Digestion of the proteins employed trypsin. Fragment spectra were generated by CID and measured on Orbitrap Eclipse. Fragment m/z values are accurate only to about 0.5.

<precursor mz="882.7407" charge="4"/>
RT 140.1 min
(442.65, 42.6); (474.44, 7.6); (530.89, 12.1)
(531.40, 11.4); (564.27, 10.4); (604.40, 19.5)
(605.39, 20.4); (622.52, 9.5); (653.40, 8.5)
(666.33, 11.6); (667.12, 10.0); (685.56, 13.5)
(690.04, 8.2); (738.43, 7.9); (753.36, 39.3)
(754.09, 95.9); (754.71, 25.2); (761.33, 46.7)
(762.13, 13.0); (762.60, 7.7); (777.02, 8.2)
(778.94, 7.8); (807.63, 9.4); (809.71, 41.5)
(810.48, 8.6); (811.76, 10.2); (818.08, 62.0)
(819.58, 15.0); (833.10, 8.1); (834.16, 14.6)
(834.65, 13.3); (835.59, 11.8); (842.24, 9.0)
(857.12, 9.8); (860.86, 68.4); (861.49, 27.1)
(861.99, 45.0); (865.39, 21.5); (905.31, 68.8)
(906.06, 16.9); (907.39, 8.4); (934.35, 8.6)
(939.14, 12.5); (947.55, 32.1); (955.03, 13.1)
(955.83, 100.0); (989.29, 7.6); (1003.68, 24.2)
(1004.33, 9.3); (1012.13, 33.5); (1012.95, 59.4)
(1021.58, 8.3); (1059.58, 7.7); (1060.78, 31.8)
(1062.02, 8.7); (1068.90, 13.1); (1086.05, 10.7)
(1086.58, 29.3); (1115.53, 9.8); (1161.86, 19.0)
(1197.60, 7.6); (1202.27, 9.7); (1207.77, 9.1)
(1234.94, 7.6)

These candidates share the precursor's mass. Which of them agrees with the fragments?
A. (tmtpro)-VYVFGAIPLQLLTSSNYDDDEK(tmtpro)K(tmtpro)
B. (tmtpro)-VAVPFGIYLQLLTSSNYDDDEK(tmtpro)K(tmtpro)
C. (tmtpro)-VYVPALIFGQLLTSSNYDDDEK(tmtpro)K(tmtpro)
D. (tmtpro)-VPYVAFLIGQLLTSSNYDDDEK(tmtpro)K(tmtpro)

Chosen: C ((tmtpro)-VYVPALIFGQLLTSSNYDDDEK(tmtpro)K(tmtpro)).

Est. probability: 0.99
Matched peaks:
955.83,y11^2
905.31,y10^2
860.86,b13^2
818.08,y8^2
1012.95,y3
442.65,y2^2
753.36,b11^2
1012.13,y12^2
947.55,b6 or b15^2
1060.78,b7
861.49,y9^2 or y17^3
834.65,b5
1068.90,y13^2
666.33,b3
1086.05,b17^2
1207.77,b8
1059.58,y13-H2O^2
474.44,b6^2
1234.94,y16^2